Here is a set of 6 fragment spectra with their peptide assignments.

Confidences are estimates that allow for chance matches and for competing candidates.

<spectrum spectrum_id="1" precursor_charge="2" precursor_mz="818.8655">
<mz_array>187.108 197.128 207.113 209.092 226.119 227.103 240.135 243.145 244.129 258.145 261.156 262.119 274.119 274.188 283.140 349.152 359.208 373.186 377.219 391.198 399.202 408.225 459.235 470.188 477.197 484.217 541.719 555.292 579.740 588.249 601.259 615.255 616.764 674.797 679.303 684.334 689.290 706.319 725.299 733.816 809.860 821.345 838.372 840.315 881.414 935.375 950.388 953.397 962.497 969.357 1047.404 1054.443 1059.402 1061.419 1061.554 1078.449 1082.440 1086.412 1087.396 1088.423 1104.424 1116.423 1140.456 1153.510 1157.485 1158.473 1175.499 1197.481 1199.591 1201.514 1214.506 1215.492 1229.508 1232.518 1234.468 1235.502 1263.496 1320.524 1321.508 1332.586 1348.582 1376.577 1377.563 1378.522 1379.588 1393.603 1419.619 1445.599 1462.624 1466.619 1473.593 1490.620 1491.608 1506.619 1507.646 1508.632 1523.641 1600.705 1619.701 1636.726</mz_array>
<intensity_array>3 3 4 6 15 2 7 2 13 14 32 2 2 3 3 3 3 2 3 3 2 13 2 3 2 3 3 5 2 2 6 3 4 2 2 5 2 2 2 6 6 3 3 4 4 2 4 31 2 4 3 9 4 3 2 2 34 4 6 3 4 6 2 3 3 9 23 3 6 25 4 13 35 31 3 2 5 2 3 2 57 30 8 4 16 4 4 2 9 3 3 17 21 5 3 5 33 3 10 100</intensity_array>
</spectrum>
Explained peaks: 261.156 = y2 +NK, 408.225 = y3 +F, 555.292 = y4 +F, 684.334 = y5 +E, 950.388 = y7 +E[Cation:Na]D, 1078.449 = y8 +Q, 1175.499 = y9 +P, 588.249 = y9^2+, 1232.518 = y10 +G, 616.764 = y10^2+, 1379.588 = y11 +F, 1466.619 = y12 +S, 733.816 = y12^2+, 1523.641 = y13 +G, 258.145 = b3 +IGS, 838.372 = b8, 953.397 = b9 +D, 1082.440 = b10 +E, 1229.508 = b11 +F, 1376.577 = b12 +F, 1490.620 = b13 +N, 243.145 = y2-H2O, 244.129 = y2-NH3, 391.198 = y3-NH3, 1061.419 = y8-NH3, 1157.485 = y9-H2O, 1158.473 = y9-NH3, 579.740 = y9-NH3^2+, 1214.506 = y10-H2O, 1215.492 = y10-NH3, 725.299 = y12-NH3^2+, 1506.619 = y13-NH3, 240.135 = b3-H2O, 821.345 = b8-NH3, 1473.593 = b13-NH3, 1054.443 = a10, 1201.514 = a11, 1348.582 = a12, 1462.624 = a13, 809.860 = p-H2O^2+, 1636.726 = p, 226.119 = PQ internal, 262.119 = FN internal, 283.140 = GPQ internal, 349.152 = GSFG internal
Best match: IGSFGPQEDEFFNK plus a sodium ion in place of a proton (+21.982 Da), site not determined (strong)

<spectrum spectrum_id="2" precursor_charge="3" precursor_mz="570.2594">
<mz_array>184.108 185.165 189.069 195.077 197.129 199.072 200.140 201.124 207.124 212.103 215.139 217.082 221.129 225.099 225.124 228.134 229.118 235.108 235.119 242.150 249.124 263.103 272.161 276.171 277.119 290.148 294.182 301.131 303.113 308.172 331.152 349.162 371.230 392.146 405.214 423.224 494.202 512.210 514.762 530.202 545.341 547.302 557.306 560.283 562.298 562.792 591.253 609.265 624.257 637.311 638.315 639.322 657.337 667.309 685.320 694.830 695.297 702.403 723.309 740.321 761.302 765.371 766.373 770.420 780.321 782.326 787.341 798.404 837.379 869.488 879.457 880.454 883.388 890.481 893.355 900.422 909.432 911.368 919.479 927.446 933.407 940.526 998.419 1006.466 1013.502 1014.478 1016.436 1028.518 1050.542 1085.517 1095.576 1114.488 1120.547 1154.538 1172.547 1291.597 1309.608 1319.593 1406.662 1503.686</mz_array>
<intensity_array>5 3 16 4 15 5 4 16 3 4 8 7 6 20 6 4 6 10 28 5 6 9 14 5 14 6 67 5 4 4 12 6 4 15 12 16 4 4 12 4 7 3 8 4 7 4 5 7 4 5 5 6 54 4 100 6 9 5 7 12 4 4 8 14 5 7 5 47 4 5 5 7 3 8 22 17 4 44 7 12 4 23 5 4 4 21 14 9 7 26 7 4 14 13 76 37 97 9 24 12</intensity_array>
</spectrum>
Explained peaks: 294.182 = y2 +FK, 423.224 = y3 +E, 685.320 = y5 +DF, 798.404 = y6 +I, 927.446 = y7 +E, 1014.478 = y8 +S, 1085.517 = y9 +A, 1172.547 = y10 +S, 1309.608 = y11 +H, 1406.662 = y12 +P, 189.069 = b2 +GM, 303.113 = b3 +N, 624.257 = b6 +PHS, 695.297 = b7 +A, 782.326 = b8 +S, 911.368 = b9 +E, 276.171 = y2-H2O, 405.214 = y3-H2O, 667.309 = y5-H2O, 909.432 = y7-H2O, 1154.538 = y10-H2O, 1291.597 = y11-H2O, 694.830 = y12-H2O^2+, 1503.686 = y13-NH3, 893.355 = b9-H2O, 184.108 = NP-CO internal, 199.072 = SE-H2O internal, 201.124 = ID-CO internal, 207.124 = PH-CO internal, 212.103 = NP internal, 217.082 = SE internal, 225.099 = HS internal, 229.118 = ID internal, 235.108 = DF-CO internal, 235.119 = PH internal, 249.124 = FE-CO internal, 263.103 = DF internal, 277.119 = FE internal, 349.162 = NPH internal, 392.146 = DFE internal, 609.265 = PHSASE internal
Best match: GMNPHSASEIDFEFK (very strong)

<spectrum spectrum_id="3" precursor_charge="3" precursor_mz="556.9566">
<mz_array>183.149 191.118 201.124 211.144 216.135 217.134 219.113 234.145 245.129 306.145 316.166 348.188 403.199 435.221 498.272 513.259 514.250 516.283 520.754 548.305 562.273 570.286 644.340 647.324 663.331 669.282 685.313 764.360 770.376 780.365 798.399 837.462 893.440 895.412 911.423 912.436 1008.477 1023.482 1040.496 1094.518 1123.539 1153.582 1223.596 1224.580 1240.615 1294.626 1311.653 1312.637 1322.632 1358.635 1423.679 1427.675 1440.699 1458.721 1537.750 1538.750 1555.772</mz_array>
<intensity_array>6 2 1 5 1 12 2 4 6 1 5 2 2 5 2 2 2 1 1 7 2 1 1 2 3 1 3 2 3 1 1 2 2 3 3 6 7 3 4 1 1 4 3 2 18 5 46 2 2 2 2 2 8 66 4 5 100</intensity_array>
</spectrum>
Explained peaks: 234.145 = y2 +SK, 348.188 = y3 +N, 435.221 = y4 +S, 548.305 = y5 +I, 685.313 = y6 +D[Cation:Na], 798.399 = y7 +L, 912.436 = y8 +N, 1040.496 = y9 +Q, 520.754 = y9^2+, 1153.582 = y10 +L, 1240.615 = y11 +S, 1311.653 = y12 +A, 1458.721 = y13 +F, 1555.772 = y14 +P, 211.144 = b2 +LP, 516.283 = b5 +FAS, 216.135 = y2-H2O, 895.412 = y8-NH3, 1023.482 = y9-NH3, 1223.596 = y11-NH3, 1294.626 = y12-NH3, 647.324 = y12-H2O^2+, 1440.699 = y13-H2O, 1537.750 = y14-H2O, 1538.750 = y14-NH3, 498.272 = b5-H2O, 183.149 = a2, 191.118 = FA-CO internal, 201.124 = SL internal, 217.134 = PF-CO internal, 219.113 = FA internal, 245.129 = PF internal, 306.145 = FAS internal, 316.166 = PFA internal, 403.199 = PFAS internal, 644.340 = PFASLQ internal
Best match: LPFASLQNLDISNSK and a sodium ion in place of a proton (+21.982 Da), position not fixed by the fragments (strong)

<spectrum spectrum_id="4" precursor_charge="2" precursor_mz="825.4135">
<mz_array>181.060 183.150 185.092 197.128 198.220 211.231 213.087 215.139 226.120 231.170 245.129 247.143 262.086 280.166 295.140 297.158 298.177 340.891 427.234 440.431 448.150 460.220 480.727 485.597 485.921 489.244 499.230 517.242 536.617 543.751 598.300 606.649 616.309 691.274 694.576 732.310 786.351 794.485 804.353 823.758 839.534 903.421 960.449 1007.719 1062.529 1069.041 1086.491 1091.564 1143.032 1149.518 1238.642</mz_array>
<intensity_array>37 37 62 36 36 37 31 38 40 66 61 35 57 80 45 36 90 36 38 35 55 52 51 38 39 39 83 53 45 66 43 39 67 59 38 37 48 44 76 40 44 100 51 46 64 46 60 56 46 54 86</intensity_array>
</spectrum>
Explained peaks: 231.170 = y2 +VL, 262.086 = b2 +NM[Oxidation], 448.150 = b4 +DA, 691.274 = b7 +ATA, 804.353 = b8 +L, 903.421 = b9 +V, 960.449 = b10 +G, 786.351 = b8-H2O, 1086.491 = b12-H2O, 226.120 = GPA internal
Best match: NM[Oxidation]DAATALVGSGPAFVL (strong)

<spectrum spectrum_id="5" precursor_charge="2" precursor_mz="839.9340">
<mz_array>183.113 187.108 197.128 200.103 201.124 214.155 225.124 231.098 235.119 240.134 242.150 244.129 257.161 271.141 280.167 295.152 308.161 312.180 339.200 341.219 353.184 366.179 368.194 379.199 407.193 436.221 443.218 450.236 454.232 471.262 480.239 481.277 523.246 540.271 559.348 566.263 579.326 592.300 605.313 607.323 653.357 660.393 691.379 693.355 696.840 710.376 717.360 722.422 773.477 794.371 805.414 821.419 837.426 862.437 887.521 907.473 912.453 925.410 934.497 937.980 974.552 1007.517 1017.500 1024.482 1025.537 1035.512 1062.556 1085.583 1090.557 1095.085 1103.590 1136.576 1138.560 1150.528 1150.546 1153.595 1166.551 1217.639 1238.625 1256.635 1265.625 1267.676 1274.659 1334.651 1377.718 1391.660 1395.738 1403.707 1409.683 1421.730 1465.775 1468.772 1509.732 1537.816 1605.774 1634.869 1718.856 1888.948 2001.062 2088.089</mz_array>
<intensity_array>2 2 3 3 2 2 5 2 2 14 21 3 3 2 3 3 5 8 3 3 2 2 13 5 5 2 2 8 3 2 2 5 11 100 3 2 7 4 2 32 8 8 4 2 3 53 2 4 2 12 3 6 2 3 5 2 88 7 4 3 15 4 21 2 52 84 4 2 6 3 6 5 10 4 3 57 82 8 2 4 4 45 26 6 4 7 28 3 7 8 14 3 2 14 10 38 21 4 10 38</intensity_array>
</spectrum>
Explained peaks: 559.348 = y5, 660.393 = y6 +T, 773.477 = y7 +I, 887.521 = y8 +N, 974.552 = y9 +S, 1103.590 = y10 +E, 1217.639 = y11 +N, 1274.659 = y12 +G, 1421.730 = y13 +F, 1085.583 = y10-H2O, 1403.707 = y13-H2O, 240.134 = b3-H2O
Best match: ASVFGNESNITADLIK (strong)

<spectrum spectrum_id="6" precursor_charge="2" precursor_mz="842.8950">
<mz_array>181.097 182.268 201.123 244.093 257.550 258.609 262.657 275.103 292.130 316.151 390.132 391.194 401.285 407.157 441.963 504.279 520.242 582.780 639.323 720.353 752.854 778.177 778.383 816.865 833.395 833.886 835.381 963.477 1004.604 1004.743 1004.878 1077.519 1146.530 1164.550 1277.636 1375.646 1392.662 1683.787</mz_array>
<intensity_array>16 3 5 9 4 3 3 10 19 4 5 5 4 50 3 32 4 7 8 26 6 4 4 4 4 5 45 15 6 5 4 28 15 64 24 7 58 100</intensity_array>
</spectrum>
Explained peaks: 391.194 = y3 +TDR, 504.279 = y4 +L, 720.353 = y6 +TD, 835.381 = y7 +D, 963.477 = y8 +K, 1077.519 = y9 +N, 1164.550 = y10 +S, 582.780 = y10^2+, 1277.636 = y11 +L, 639.323 = y11^2+, 1392.662 = y12 +D, 292.130 = b2 +YQ, 407.157 = b3 +D, 520.242 = b4 +L, 1375.646 = y12-NH3, 275.103 = b2-NH3, 390.132 = b3-NH3, 833.395 = p-H2O^2+, 833.886 = p-NH3^2+, 1683.787 = p, 201.123 = LS internal, 244.093 = QD internal, 316.151 = DLS internal
Best match: YQDLSNKDTDLTDR via the M+1 peak (very strong)

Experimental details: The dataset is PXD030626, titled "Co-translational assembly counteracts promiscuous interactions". Species of origin: Saccharomyces cerevisiae. The study asks whether structural motifs in yeast nucleoporins drive co-translational assembly of nuclear pore subcomplexes. Quantitative mass spectrometry of StrepII-tagged Nsp1 pull-downs compared complex composition between Nup57 wild-type and Nup57 mutant strains (alpha-beta domain deletion and CCS1 chimeras with Nup82). The sample: material: affinity pull-down eluate. Enzyme used for proteolysis: trypsin. The data come from Orbitrap Fusion Lumos. Fragment peaks have been charge-reduced to 1+ wherever their charge could be determined.